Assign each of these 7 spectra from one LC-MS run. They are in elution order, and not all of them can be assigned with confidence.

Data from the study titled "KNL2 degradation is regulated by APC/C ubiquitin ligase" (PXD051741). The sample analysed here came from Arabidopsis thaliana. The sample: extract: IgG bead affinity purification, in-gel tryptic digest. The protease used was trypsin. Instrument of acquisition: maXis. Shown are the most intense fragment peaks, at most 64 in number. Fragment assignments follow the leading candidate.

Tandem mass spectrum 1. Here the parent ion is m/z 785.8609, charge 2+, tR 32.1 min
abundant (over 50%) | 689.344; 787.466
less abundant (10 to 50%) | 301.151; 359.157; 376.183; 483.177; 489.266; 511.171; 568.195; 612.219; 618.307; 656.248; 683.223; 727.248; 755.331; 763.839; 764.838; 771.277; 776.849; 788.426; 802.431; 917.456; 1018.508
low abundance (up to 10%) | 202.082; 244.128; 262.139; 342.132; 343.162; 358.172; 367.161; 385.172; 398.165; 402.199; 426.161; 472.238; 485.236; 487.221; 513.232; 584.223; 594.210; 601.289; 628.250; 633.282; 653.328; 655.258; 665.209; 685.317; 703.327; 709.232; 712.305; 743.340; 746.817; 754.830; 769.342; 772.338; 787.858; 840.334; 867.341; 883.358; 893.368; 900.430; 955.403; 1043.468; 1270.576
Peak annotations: no assignments
Proposed peptide: not identified
Observed mass: 1569.707 Da

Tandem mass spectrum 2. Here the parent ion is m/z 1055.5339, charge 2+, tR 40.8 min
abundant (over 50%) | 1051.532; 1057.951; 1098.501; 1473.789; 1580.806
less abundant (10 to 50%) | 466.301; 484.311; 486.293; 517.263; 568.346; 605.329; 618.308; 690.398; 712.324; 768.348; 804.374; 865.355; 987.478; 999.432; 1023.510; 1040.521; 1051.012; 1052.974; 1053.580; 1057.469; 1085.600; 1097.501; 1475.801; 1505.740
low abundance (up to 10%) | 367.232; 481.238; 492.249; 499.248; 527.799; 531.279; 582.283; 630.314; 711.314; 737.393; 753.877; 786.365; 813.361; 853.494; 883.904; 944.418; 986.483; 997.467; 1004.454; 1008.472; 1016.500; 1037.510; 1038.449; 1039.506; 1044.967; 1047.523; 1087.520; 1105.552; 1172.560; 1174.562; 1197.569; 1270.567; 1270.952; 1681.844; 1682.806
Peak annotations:
1040.521  y9
1505.740  y14
605.329  b6
1023.510  y9-NH3
997.467  y19-NH3^2
Proposed peptide: VGYLTAPPVGN[Deamidated]SLAPHSDWK (outside chance)
Observed mass: 2109.053 Da

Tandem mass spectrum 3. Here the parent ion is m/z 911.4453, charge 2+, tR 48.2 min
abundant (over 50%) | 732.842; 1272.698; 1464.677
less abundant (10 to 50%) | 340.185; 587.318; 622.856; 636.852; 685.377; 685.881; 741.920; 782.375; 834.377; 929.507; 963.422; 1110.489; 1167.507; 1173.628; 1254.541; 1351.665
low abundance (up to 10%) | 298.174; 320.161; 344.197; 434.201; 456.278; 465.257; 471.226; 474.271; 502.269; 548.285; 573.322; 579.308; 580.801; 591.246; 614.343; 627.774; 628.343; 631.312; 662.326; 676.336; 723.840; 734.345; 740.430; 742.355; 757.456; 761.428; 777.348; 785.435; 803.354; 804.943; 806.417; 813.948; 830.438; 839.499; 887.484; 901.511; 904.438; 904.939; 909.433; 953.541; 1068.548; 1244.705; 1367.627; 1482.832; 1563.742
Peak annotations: no assignments
Proposed peptide: not identified
Observed mass: 1820.876 Da

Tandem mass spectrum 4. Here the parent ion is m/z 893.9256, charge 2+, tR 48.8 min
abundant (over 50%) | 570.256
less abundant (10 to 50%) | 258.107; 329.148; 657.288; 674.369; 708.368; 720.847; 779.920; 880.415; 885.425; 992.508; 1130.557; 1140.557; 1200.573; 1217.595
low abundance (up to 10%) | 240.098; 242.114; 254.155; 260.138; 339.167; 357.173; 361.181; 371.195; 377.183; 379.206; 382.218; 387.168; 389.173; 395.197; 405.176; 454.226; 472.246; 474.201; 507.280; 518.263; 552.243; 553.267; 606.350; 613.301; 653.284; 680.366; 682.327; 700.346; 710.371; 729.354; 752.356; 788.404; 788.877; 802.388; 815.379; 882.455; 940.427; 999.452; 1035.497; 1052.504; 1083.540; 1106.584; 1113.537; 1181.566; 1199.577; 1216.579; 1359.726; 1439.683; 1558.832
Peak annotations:
329.148  y2 +YF
570.256  y5 +PGS
657.288  y6 +S
1035.497  y9 +HQL
258.107  b2 +QE
371.195  b3 +L
518.263  b4 +F
752.356  b6 +FS
1130.557  b9 +HQL
1217.595  b10 +S
552.243  y5-H2O
880.415  y8-H2O
240.098  b2-H2O
999.452  b8-H2O
1113.537  b9-NH3
1199.577  b10-H2O
1200.573  b10-NH3
720.847  b13-H2O^2
802.388  b14-H2O^2
885.425  precursor-NH3^2
242.114  internal-SPG
379.206  internal-HQL
405.176  internal-PGSY
Proposed peptide: QELFFSHQLSPGSYF (secure)
Mods: none
Theoretical neutral mass: 1785.8362 Da
Observed mass: 1785.837 Da
Residues the ladder does not order: Q1-E2, F5-S6, H7-L9, P11-S13, Y14-F15

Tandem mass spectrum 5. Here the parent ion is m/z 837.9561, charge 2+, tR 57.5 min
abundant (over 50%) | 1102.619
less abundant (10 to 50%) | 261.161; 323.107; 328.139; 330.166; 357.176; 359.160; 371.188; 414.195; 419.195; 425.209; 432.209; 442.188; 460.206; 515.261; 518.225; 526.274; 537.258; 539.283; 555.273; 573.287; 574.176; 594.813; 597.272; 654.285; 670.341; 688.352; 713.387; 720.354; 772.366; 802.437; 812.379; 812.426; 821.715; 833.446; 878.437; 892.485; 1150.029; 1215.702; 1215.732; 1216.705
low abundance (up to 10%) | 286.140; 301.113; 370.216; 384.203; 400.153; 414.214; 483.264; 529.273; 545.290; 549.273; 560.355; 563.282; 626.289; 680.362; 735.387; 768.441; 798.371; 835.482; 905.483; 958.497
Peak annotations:
892.485  y8
1102.619  y10 +PL
1215.702  y11 +L
460.206  b5
573.287  b6 +L
670.341  b7 +P
442.188  b5-H2O
555.273  b6-H2O
432.209  a5
545.290  a6
1216.705  y11 isotope
Proposed peptide: N[Deamidated]SSGLLPLPLYSGLSR (favoured)
Observed mass: 1673.898 Da

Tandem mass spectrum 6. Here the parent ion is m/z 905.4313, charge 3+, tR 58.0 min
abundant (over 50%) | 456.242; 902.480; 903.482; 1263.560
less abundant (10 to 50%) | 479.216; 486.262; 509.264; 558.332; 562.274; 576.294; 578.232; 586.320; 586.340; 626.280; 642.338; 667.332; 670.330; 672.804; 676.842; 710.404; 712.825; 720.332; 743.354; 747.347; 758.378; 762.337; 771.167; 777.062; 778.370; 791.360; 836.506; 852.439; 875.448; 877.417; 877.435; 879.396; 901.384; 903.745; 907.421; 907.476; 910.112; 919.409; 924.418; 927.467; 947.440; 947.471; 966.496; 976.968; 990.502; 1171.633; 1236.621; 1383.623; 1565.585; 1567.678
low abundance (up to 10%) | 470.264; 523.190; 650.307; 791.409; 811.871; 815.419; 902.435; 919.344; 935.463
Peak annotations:
456.242  y4
791.360  y7 +N[Deamidated]GY
919.409  y8 +Q
1263.560  y11 +TDQ
486.262  b5
778.370  b7 +YE
877.435  b8 +V
990.502  b9 +I
672.804  y12-H2O^2
Proposed peptide: TLAEAYEVIYQAVTDQQN[Deamidated]GYPDPK (favoured)
Observed mass: 2713.272 Da

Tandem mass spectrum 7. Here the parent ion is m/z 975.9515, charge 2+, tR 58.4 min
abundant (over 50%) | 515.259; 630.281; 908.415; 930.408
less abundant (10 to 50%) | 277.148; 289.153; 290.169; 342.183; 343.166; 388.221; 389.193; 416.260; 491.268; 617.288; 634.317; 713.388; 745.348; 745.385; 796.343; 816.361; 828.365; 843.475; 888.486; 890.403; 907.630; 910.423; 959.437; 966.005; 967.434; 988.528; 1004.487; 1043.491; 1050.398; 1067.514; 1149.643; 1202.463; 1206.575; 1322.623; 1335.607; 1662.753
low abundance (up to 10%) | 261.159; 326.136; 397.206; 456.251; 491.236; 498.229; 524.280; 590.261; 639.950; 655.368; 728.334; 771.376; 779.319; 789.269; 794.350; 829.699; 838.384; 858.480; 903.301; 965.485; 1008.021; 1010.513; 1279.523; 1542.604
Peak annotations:
515.259  y4
630.281  y5 +D
816.361  y6 +W
930.408  y7 +N
1043.491  y8 +L
1206.575  y9 +Y
289.153  b2 +[Acetyl]-VF
388.221  b3 +V
617.288  b5 +ND
745.348  b6 +Q
908.415  b7 +Y
1662.753  b13
498.229  y4-NH3
728.334  b6-NH3
890.403  b7-H2O
1004.487  b8-NH3
261.159  a2
967.434  precursor-NH3^2
Proposed peptide: [Acetyl]-VFVNDQYLNWDPENR (probable)
Mods: acetylation on the N-terminus
Theoretical neutral mass: 1949.8908 Da
Observed mass: 1949.888 Da
Residues the ladder does not order: V1-F2, N4-D5, P12-E13, N14-R15